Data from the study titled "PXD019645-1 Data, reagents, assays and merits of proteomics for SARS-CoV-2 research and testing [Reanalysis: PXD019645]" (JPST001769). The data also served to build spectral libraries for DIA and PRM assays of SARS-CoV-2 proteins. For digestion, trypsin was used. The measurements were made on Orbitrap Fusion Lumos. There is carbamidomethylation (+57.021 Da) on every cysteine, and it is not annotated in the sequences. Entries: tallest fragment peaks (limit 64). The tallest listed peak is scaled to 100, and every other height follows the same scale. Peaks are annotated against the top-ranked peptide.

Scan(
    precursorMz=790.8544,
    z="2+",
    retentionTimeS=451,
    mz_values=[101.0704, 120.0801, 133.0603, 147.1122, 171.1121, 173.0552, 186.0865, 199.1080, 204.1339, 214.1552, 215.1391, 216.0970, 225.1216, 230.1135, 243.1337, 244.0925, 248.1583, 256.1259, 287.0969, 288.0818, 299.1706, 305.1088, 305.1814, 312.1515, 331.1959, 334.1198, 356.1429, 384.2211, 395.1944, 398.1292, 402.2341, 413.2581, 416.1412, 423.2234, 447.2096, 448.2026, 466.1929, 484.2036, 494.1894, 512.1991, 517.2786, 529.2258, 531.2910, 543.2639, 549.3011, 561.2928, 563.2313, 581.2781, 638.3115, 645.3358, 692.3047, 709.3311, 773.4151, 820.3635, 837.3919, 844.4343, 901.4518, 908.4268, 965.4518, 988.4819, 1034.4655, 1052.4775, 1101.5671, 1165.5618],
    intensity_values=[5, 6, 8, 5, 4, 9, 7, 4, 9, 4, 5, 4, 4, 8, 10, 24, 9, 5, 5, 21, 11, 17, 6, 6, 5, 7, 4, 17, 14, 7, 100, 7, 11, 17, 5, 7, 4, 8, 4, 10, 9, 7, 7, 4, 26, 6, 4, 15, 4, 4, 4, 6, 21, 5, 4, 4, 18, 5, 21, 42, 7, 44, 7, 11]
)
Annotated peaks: 101.07: imm(Q), 147.11: y(1), 173.06: b(2), 216.10: internal SGA, 248.16: y(2), 288.08: b(3), 331.20: y(3)-CH4SO, 395.19: y(3), 398.13: b(4)-H2O, 416.14: b(4), 512.20: b(5)-NH3, 517.28: y(4)-CH4SO, 529.23: b(5), 581.28: y(4), 638.31: y(11)-H2O²⁺, 645.34: y(5)-CH4SO, 692.30: y(5)-NH3, 709.33: y(5), 820.36: y(6)-NH3, 837.39: y(6), 844.43: y(7)-CH4SO, 901.45: y(8)-CH4SO, 908.43: y(7), 965.45: y(8), 988.48: y(9)-CH4SO, 1034.47: y(9)-H2O, 1052.48: y(9), 1101.57: y(10)-CH4SO, 1165.56: y(10)
Best match: GDDQLSGAQQWM[Oxidation]TK 99%
Mods: oxidation on M12; Calculated mass: 1579.6937 Da; Mass error: +0.4 ppm; Bond coverage: 12 of 13; Observed mass: 1579.694 Da